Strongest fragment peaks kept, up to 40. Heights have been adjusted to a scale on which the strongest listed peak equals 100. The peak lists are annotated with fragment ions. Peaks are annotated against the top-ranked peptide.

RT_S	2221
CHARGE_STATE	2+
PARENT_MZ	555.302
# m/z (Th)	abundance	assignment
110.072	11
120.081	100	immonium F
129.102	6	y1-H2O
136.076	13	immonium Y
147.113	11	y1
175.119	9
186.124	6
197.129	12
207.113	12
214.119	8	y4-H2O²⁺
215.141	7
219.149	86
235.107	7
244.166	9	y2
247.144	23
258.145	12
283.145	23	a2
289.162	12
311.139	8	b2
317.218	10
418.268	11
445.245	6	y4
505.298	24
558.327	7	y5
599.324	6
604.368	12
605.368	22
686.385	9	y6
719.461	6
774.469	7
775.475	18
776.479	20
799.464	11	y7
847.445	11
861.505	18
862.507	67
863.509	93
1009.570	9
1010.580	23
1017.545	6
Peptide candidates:
  FYIQLSNPK | 99%
Modified residues: none
Intensity explained: 28%
Backbone bonds with an ion: 6 of 8
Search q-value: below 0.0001
Source protein: Integrin beta (ITGB4, E1B864)
Organism: Bos taurus
Measured neutral mass: 1108.589 Da
Residues the ladder does not order: F1-Y2, S6-N7

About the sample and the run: The sample originates from Bos taurus. Recorded for this sample: strain: Holstein; material: rumen epithelium. Digest: trypsin. Mass spectrometer: Q Exactive HF. Fragmentation method: HCD.